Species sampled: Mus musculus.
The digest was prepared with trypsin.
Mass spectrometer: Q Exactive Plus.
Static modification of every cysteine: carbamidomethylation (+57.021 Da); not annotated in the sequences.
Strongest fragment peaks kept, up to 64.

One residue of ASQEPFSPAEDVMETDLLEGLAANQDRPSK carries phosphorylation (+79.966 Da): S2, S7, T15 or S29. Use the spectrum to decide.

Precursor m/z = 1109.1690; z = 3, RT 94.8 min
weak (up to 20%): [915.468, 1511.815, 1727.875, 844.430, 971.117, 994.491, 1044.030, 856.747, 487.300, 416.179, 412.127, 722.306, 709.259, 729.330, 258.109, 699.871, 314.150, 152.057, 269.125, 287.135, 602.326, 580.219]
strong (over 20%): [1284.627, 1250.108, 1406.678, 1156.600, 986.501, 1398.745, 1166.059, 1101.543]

With the modification at S7, the peptide reads ASQEPFS[+79.9663]PAEDVMETDLLEGLAANQDRPSK. b3 at 287.135 and b4 at 416.179 can be explained by S7 but not by S2. Localization to S7 is in line with y20^2 at 1101.543, y21^2 at 1166.059 and y23^2 at 1250.108; localization to T15 is not. Compatible with y9 at 986.501, y11 at 1156.600 and y23^2 at 1250.108: S7. Not compatible: S29.

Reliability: 99%
Fragment matches:
258.109 internal QE
269.125 b3-18
287.135 b3
412.127 internal PFS[+79.9663]
416.179 b4
487.300 y4
580.219 internal PFS[+79.9663]PA
602.326 y5
699.871 y13^2
709.259 internal PFS[+79.9663]PAE
729.330 b7-98
844.430 y7
915.468 y8
986.501 y9
994.491 y18^2
1044.030 y19^2
1101.543 y20^2
1156.600 y11
1166.059 y21^2
1250.108 y23^2
1284.627 y24-98^2
1398.745 y13
1406.678 y26-98^2
1511.815 y14
1727.875 y16